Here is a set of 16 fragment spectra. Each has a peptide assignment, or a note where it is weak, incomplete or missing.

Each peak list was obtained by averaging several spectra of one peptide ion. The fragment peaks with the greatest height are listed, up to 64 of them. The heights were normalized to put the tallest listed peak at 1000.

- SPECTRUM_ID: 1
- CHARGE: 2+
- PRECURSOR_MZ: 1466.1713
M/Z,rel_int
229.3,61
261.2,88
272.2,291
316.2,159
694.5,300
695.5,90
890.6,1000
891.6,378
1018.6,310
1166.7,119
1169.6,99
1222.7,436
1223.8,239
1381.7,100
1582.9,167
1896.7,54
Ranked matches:
#1 EADVESSSATLMETEEGFQPVFFQPR, 60%
Peak labels: 890.6 (y7) | 1222.7 (y10) | 891.6 (y7 M+1) | 1018.6 (y8) | 694.5 (y5) | 272.2 (y2) | 1223.8 (y10 M+1) | 316.2 (b3) | 695.5 (y5 M+1) | 1896.7 (b18-NH3)

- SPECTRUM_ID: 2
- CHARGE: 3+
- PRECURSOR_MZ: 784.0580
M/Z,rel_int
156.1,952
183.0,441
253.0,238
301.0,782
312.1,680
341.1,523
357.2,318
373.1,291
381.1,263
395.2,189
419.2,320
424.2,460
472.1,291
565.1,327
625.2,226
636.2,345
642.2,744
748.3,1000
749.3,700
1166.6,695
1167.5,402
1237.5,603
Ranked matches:
#1 DITAQIISASIAGDM[+15.9949]VLASAYSH, 90%
Chemical formula: C101H164N26O36S
Calculated monoisotopic mass: 2349.1522 Da
Peak labels: 748.3 (y7) | 156.1 (y1) | 642.2 (b6) | 1166.6 (y11 or b12-H2O) | 312.1 (b3-H2O) | 1237.5 (y12) | 424.2 (y8 2+) | 373.1 (a4) | 625.2 (b6-NH3)

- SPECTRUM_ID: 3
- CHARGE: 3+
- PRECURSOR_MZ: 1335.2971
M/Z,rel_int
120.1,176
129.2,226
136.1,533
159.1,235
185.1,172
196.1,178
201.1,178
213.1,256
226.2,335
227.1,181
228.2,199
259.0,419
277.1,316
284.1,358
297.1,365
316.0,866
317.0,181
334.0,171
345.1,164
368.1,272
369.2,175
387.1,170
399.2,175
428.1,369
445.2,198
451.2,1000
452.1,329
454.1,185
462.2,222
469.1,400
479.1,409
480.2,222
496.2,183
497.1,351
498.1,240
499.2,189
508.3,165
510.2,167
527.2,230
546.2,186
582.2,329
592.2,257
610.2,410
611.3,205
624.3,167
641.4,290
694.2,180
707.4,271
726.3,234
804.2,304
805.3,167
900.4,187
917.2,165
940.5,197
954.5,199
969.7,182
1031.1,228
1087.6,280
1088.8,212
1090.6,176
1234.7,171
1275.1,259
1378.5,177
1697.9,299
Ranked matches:
#1 EM[+15.9949]GYLPQAMVNYLALLGWGDGTEN[+0.9840]EFFTIDDLVHK, 45%
#2 EM[+15.9949]GYLPQ[+0.9840]AMVNYLALLGWGDGTENEFFTIDDLVHK, 30%
#3 EM[+15.9949]GYLPQAMVN[+0.9840]YLALLGWGDGTENEFFTIDDLVHK, 15%
Positional isomers that this scan does not fully resolve.
Peak labels, taking the likeliest candidate: 316.0 (b3-H2O) | 136.1 (Imm-Y) | 259.0 (b2-H2O) | 610.2 (b5) | 479.1 (b4-H2O) | 284.1 (y2) | 497.1 (b4) | 582.2 (a5) | 277.1 (b2) | 804.2 (y13 2+) | 1697.9 (y30 2+) | 1087.6 (y9) | 707.4 (b6 or b12 2+) | 592.2 (b5-H2O) | 159.1 (Imm-W) | 726.3 (y6) | 611.3 (y5) | 940.5 (y8) | 496.2 (y4) | 969.7 (y17 2+) | 120.1 (Imm-F) | 1234.7 (y10) | 334.0 (b3)

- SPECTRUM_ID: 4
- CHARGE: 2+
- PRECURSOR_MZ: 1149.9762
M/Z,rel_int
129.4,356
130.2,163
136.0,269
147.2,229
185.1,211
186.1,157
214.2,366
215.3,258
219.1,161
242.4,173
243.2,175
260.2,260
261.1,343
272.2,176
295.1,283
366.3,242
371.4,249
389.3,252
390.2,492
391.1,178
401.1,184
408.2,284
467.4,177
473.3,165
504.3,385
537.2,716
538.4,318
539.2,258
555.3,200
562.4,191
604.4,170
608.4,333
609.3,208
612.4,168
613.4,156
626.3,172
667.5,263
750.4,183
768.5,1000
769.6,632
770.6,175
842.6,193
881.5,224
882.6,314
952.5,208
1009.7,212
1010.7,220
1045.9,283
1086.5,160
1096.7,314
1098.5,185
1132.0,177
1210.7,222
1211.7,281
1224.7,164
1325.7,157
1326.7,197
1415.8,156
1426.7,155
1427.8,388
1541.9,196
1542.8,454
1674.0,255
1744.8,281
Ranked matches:
#1 EMFM[+15.9949]AMDTDN[+0.9840]SGAITYDELK, 99%
Chemical formula: C96H147N21O38S3
Calculated monoisotopic mass: 2297.9378 Da
Peak labels: 768.5 (y6) | 537.2 (b4-H2O) | 769.6 (y6 M+1) | 390.2 (b3-H2O) | 1542.8 (y14) | 1427.8 (y13) | 504.3 (y4) | 129.4 (y1-H2O) | 261.1 (b2) | 608.4 (b5-H2O) | 538.4 (b4-H2O M+1) | 1096.7 (y10) | 408.2 (b3) | 1211.7 (y11) | 1744.8 (y16) | 136.0 (Imm-Y) | 667.5 (y5) | 260.2 (y2) | 1674.0 (y15) | 389.3 (y3) | 371.4 (y3-H2O) | 147.2 (y1) | 881.5 (y7) | 1009.7 (y9) | 952.5 (y8) | 555.3 (b4) | 1326.7 (y12) | 750.4 (y6-H2O) | 391.1 (b3-H2O M+1) | 243.2 (b2-H2O or y2-NH3) | 242.4 (y2-H2O) | 626.3 (b5)

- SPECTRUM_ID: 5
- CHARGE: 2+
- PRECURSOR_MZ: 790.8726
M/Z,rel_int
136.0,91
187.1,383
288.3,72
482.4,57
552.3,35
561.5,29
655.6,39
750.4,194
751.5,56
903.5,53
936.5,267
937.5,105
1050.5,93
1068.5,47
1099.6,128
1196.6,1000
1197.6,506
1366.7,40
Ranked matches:
#1 DVGIPYWYSHSEK, 99%
Chemical formula: C74H101N17O22
Calculated monoisotopic mass: 1579.7307 Da
Peak labels: 1196.6 (y9) | 1197.6 (y9 M+1) | 187.1 (a2) | 936.5 (y7) | 750.4 (y6) | 1099.6 (y8) | 937.5 (y7 M+1) | 136.0 (Imm-Y) | 482.4 (b5) | 751.5 (y6 M+1) | 1366.7 (y11) | 655.6 (y10 2+)

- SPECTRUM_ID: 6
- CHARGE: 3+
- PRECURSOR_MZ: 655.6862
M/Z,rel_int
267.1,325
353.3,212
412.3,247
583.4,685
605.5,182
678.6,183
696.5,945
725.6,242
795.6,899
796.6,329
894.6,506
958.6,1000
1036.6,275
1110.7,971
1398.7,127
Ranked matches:
#1 APDGTPAGGGLLYVIVHEAK, 90%
Chemical formula: C89H141N23O27
Calculated monoisotopic mass: 1964.0367 Da
Peak labels: 958.6 (y8) | 696.5 (y6) | 795.6 (y7) | 583.4 (y5) | 894.6 (b11) | 796.6 (y7 M+1) | 678.6 (y13 2+)

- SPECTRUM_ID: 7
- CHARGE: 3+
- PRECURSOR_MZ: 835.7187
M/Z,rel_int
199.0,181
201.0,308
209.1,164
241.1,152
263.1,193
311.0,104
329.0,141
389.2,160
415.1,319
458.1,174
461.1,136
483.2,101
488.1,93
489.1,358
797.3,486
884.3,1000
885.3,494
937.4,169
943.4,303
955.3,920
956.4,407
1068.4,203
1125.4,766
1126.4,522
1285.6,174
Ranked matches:
#1 DAVFDFAGLEDSIGLASADDSSFR, 60%
Peak labels: 884.3 (y8) | 955.3 (y9) | 1125.4 (y11) | 1126.4 (y11 M+1) | 885.3 (y8 M+1) | 797.3 (y7) | 956.4 (y9 M+1) | 415.1 (b4-H2O) | 1068.4 (y10) | 937.4 (y9-H2O)

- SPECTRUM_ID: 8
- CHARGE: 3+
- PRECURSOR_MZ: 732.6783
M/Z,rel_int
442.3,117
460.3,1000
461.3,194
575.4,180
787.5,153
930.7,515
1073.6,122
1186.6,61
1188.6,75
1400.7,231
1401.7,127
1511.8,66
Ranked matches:
#1 AHQPPSKFDDDGNLVDPDTK, 90%
Chemical formula: C94H142N26O35
Calculated monoisotopic mass: 2195.0131 Da
Peak labels: 460.3 (y4) | 930.7 (y17 2+) | 461.3 (y4 M+1) | 575.4 (y5) | 787.5 (y7) | 1073.6 (y10) | 442.3 (y4-H2O) | 1188.6 (y11)

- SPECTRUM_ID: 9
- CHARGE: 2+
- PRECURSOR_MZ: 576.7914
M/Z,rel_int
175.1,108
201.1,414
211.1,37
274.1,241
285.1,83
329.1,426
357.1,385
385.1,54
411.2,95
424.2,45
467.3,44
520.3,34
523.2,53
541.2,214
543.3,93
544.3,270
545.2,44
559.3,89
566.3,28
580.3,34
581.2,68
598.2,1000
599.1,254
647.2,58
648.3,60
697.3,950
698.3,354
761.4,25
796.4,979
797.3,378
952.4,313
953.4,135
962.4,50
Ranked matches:
#1 AEGVVVGGHDGR, 99%
Chemical formula: C47H77N17O17
Calculated monoisotopic mass: 1151.5683 Da
Peak labels: 598.2 (y6) | 796.4 (y8) | 697.3 (y7) | 329.1 (a4 or y3-H2O) | 201.1 (b2) | 357.1 (b4) | 797.3 (y8 M+1) | 698.3 (y7 M+1) | 952.4 (y10) | 599.1 (y6 M+1) | 541.2 (y5) | 953.4 (y10 M+1) | 175.1 (y1) | 581.2 (y6-NH3) | 523.2 (y5-H2O) | 467.3 (y4-NH3) | 580.3 (y6-H2O)

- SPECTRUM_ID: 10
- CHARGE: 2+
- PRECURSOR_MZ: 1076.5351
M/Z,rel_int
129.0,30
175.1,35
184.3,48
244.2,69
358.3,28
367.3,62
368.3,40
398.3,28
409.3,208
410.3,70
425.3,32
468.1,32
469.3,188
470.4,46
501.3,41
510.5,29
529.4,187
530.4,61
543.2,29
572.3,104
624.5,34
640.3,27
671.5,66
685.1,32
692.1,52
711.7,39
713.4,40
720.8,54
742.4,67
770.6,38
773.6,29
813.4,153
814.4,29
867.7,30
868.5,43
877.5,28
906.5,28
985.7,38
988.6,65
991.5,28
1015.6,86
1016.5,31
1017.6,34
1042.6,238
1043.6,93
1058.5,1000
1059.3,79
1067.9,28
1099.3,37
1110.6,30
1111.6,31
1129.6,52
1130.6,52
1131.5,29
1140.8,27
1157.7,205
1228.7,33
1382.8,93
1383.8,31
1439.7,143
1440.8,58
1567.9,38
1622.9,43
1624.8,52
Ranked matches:
#1 AVLDEGGAGPGAN[+0.9840]GGDAAVATRPK, 99%
Chemical formula: C89H146N28O34
Calculated monoisotopic mass: 2151.0556 Da
Peak labels: 1042.6 (y11) | 1157.7 (y12) | 813.4 (y8) | 1439.7 (y16) | 572.3 (y5) | 1382.8 (y15) | 1043.6 (y11 M+1) | 244.2 (y2) | 671.5 (y6) | 1440.8 (y16 M+1) | 1624.8 (y19) | 692.1 (y15 2+) | 501.3 (y4) | 713.4 (b8) | 985.7 (y10) | 1567.9 (y18) | 1228.7 (y13) | 1383.8 (y15 M+1) | 129.0 (y1-H2O) | 1110.6 (b13) | 814.4 (y8 M+1) | 877.5 (y20 2+) | 991.5 (y22 2+) | 906.5 (b11-H2O)

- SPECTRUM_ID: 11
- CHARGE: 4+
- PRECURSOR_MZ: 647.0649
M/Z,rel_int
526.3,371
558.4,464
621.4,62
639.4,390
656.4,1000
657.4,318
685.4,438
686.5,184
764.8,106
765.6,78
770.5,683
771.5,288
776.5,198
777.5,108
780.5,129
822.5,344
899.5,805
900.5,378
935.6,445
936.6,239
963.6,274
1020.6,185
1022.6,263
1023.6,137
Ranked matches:
#1 DRNLWHLSHEGDILEDPANEPK, 90%
Chemical formula: C112H169N33O38
Calculated monoisotopic mass: 2584.2306 Da
Peak labels: 899.5 (y8) | 770.5 (y7) | 558.4 (y5) | 935.6 (b7) | 685.4 (b5) | 900.5 (y8 M+1) | 822.5 (b6) | 771.5 (y7 M+1) | 1022.6 (b8) | 936.6 (b7 M+1) | 686.5 (b5 M+1) | 1023.6 (b8 M+1)

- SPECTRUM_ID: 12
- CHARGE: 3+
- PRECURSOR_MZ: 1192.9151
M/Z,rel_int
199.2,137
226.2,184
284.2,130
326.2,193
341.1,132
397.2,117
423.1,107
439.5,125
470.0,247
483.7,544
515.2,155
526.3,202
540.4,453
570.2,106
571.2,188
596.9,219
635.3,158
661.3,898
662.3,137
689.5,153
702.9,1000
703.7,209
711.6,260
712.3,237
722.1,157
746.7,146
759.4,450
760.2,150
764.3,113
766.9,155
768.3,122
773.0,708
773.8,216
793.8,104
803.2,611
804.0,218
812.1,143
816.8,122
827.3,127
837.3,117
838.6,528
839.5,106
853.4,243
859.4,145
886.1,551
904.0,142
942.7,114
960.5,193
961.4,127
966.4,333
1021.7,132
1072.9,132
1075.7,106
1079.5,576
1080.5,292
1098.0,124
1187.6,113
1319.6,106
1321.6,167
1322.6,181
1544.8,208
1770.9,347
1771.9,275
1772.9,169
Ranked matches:
#1 AMASHHSMIILETLSAIPEPQDEDTSEQLLNR, 99%
Chemical formula: C151H246N42O54S2
Calculated monoisotopic mass: 3575.7236 Da
Peak labels: 661.3 (b12 2+) | 773.0 (y13 2+) | 1079.5 (b10) | 886.1 (y15 2+) | 483.7 (b9 2+) | 838.6 (b16-H2O 2+) | 540.4 (b10 2+) | 1770.9 (y15) | 966.4 (b9) | 1080.5 (b10 M+1) | 1771.9 (y15 M+1) | 853.4 (b8) | 596.9 (b11 2+) | 1544.8 (y13) | 960.5 (y8) | 1321.6 (b12) | 635.3 (b6) | 515.2 (y4) | 859.4 (y7) | 812.1 (b15 2+) | 904.0 (b17 2+) | 1072.9 (y28 3+) | 961.4 (y8 M+1) | 942.7 (y16 2+) | 1319.6 (y11) | 1075.7 (y9)

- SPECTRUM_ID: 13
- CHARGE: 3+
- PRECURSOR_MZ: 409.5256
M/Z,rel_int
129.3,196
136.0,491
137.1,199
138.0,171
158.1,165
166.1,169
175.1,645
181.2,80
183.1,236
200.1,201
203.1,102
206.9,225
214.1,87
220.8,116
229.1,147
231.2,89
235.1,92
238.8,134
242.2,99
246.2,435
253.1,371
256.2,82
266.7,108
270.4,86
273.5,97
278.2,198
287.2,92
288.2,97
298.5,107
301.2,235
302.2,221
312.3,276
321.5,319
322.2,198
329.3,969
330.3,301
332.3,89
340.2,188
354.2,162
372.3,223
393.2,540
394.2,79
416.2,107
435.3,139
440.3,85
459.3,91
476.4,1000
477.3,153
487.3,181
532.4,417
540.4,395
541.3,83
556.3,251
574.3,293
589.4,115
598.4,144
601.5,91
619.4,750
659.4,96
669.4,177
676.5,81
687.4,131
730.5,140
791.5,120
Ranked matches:
#1 AYHDSLFM[+15.9949]AR, 99%
Chemical formula: C54H79N15O16S
Calculated monoisotopic mass: 1225.5550 Da
Peak labels: 175.1 (y1) | 393.2 (y3) | 136.0 (Imm-Y) | 246.2 (y2) | 540.4 (y4) | 574.3 (b5) | 556.3 (b5-H2O) | 372.3 (b3) | 487.3 (b4) | 669.4 (b6-H2O) | 354.2 (b3-H2O) | 687.4 (b6) | 235.1 (b2) | 459.3 (a4) | 541.3 (y4 M+1) | 394.2 (y3 M+1)

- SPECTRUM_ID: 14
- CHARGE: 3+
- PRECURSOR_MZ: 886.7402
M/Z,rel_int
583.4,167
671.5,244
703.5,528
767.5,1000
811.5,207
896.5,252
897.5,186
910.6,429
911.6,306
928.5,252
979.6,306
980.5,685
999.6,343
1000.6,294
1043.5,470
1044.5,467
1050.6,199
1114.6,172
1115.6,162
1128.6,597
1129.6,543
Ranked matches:
#1 AYHEQLSVAEITN[+0.9840]SAFEPSSM[+15.9949]MAK, 40%
#2 AYHEQLSVAEITN[+0.9840]SAFEPSSMM[+15.9949]AK, 40%
#3 AYHEQ[+0.9840]LSVAEITNSAFEPSSM[+15.9949]MAK, 5%
Positional isomers that this scan does not fully resolve.
Peak labels, taking the likeliest candidate: 767.5 (y7) | 1128.6 (b10) | 1043.5 (y9) | 910.6 (b8-H2O) | 999.6 (b9) | 911.6 (b8-H2O M+1) | 896.5 (y8) | 928.5 (b8) | 811.5 (b7-H2O) | 897.5 (y8 M+1) | 1114.6 (y10) | 583.4 (y5)

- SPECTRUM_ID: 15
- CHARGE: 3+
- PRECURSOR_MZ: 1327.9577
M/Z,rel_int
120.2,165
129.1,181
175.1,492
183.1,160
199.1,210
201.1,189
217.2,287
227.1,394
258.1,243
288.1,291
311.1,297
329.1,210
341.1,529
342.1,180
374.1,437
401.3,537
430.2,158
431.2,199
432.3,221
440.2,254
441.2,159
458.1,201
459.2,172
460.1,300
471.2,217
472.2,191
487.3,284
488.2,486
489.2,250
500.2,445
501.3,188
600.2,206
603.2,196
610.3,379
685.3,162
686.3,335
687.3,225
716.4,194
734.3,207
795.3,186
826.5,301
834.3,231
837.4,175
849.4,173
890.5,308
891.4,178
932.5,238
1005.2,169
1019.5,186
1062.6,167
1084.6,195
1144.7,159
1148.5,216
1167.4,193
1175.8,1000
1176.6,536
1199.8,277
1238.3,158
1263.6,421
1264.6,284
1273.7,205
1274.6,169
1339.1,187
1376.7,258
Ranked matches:
#1 EAQEYLDSDQQEPVPENFPFELIDEEGM[+15.9949]SVVILR, 99%
Chemical formula: C175H265N41O63S
Calculated monoisotopic mass: 3980.8514 Da
Peak labels: 1175.8 (y20 2+) | 401.3 (y3) | 175.1 (y1) | 500.2 (y4) | 1263.6 (y11) | 686.3 (y6) | 890.5 (y8) | 311.1 (b3-H2O or b5 2+) | 288.1 (y2) | 1264.6 (y11 M+1) | 1376.7 (y12) | 440.2 (b4-H2O) | 1148.5 (y10) | 329.1 (b3) | 734.3 (b6) | 1273.7 (y22 2+) | 458.1 (b4) | 603.2 (b5-H2O) | 716.4 (b6-H2O) | 201.1 (b2 or y3 2+) | 501.3 (y4 M+1) | 1019.5 (y9) | 891.4 (y8 M+1) | 849.4 (b7) | 1062.6 (y18 2+) | 120.2 (Imm-F) | 183.1 (b2-H2O) | 430.2 (a4)

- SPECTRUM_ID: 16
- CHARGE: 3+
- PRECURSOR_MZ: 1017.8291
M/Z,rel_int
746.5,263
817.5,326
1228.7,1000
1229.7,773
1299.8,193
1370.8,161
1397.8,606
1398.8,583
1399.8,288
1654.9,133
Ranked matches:
#1 AAAAAGGEAARPSSSAAPEEAPTAAAAAVGGEASR, 60%
Peak labels: 1228.7 (y14) | 1229.7 (y14 M+1) | 1397.8 (b17) | 1398.8 (b17 M+1) | 817.5 (y9) | 746.5 (y8) | 1299.8 (y15) | 1654.9 (y18)

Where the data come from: Organism(s): Zea mays. Fragmented by HCD. Expect fragment mass errors of up to 0.5 m/z.